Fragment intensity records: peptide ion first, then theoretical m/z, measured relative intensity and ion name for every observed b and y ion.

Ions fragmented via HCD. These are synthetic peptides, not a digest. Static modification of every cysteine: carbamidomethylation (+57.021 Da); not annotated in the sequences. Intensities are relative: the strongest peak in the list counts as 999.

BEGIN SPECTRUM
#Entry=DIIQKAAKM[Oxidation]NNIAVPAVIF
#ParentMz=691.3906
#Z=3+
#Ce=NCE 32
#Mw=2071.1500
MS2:
166.086 / 879 y1
229.118 / 439 b2
279.170 / 750 y2
342.202 / 292 b3
470.261 / 150 b4
546.329 / 66 y5
598.356 / 55 b5
622.327 / 78 b11++
669.393 / 185 b6
678.869 / 131 b12++
714.387 / 380 b13++
740.430 / 285 b7
763.922 / 999 b14++
812.448 / 190 b15++
847.967 / 746 b16++
868.525 / 35 b8
897.501 / 241 b17++
1015.560 / 37 b9
1129.603 / 29 b10
END SPECTRUM

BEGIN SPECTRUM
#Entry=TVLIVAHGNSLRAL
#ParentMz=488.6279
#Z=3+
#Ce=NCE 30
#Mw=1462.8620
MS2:
132.102 / 44 y1
201.123 / 513 b2
203.139 / 15 y2
280.182 / 7 y5++
314.207 / 72 b3
359.240 / 24 y3
427.292 / 9 b4
434.243 / 508 y8++
469.762 / 333 y9++
472.324 / 18 y4
519.296 / 559 y10++
559.356 / 35 y5
575.838 / 437 y11++
631.372 / 6 b12++
632.380 / 999 y12++
673.399 / 58 y6
681.914 / 32 y13++
730.421 / 356 y7
867.480 / 203 y8
938.517 / 170 y9
1037.585 / 98 y10
END SPECTRUM

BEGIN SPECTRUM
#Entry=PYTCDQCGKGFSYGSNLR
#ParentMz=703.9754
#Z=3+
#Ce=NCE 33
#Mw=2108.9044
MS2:
175.119 / 185 y1
261.123 / 310 b2
288.203 / 47 y2
362.171 / 111 b3
402.246 / 26 y3
489.278 / 55 y4
522.202 / 48 b4
546.299 / 337 y5
564.793 / 41 y10++
584.232 / 34 b10++
593.304 / 35 y11++
637.229 / 89 b5
673.320 / 139 y12++
709.363 / 307 y6
737.349 / 105 y13++
765.287 / 30 b6
794.862 / 126 y14++
796.395 / 590 y7
874.878 / 320 y15++
925.401 / 691 y16++
943.463 / 261 y8
1000.485 / 999 y9
1006.933 / 370 y17++
1128.580 / 114 y10
1185.601 / 282 y11
1345.632 / 175 y12
1473.690 / 37 y13
1588.717 / 53 y14
END SPECTRUM

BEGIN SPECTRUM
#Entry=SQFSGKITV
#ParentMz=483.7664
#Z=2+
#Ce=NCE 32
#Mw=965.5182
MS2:
118.086 / 113 y1
216.098 / 999 b2
219.134 / 174 y2
332.218 / 23 y3
363.166 / 73 b3
450.198 / 17 b4
460.313 / 55 y4
517.334 / 128 y5
604.366 / 276 y6
748.399 / 69 b7
751.435 / 423 y7
849.446 / 60 b8
END SPECTRUM

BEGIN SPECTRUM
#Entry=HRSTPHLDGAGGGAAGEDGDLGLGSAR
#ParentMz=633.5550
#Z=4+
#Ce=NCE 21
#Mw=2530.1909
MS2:
175.119 / 26 y1
246.156 / 51 y2
252.150 / 11 y5++
333.188 / 111 y3
337.203 / 72 y7++
390.210 / 627 y4
394.717 / 8 y8++
396.195 / 12 b12+++
415.202 / 12 b13+++
423.227 / 10 y9++
438.881 / 49 b14+++
462.560 / 119 b15+++
472.738 / 15 b8++
480.741 / 49 y10++
481.568 / 88 b16+++
482.247 / 37 b4
503.294 / 213 y5
524.582 / 73 b17+++
536.768 / 41 b10++
545.262 / 27 y11++
560.315 / 999 y6
562.924 / 119 b18+++
565.279 / 35 b11++
573.773 / 74 y12++
581.931 / 37 b19+++
593.789 / 49 b12++
609.291 / 43 y13++
620.274 / 435 b20+++
622.300 / 137 b13++
657.819 / 661 b14++
657.968 / 112 b21+++
673.399 / 197 y7
676.975 / 266 b22+++
693.337 / 811 b15++
714.670 / 51 b23+++
716.359 / 7 b6
721.848 / 376 b16++
733.677 / 39 b24+++
762.688 / 16 b25+++
786.367 / 294 b26+++
786.369 / 294 b17++
788.426 / 90 y8
829.443 / 8 b7
843.883 / 93 b18++
845.448 / 186 y9
872.393 / 28 b19++
908.427 / 6 y21++
929.907 / 769 b20++
944.470 / 14 b8
960.474 / 201 y10
986.449 / 28 b21++
1014.960 / 325 b22++
1071.502 / 9 b23++
1089.517 / 22 y11
1146.539 / 34 y12
END SPECTRUM